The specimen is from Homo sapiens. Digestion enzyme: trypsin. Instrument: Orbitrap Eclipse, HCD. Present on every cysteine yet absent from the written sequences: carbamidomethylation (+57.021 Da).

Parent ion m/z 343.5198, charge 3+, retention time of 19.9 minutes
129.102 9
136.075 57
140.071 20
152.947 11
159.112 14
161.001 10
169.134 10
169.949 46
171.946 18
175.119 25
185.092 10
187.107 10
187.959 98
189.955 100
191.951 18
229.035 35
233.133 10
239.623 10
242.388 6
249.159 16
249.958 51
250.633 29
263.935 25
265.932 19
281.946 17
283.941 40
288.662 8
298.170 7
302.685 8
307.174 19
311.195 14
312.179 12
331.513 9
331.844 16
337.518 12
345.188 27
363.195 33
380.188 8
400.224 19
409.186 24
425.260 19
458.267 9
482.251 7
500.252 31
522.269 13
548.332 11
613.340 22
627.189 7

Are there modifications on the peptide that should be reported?
The answer is no.

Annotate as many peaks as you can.
363.20 = y3 | 500.25 = y4 | 250.63 = y4++ | 345.19 = y3-H2O | 175.12 = y1 | 613.34 = y5 | 400.22 = y7++ | 307.17 = y5++ | 337.52 = prec-H2O+++ | 482.25 = y4-H2O | 298.17 = y5-H2O++

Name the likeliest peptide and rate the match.
QTSVLHTSR
Assignment confidence: 99%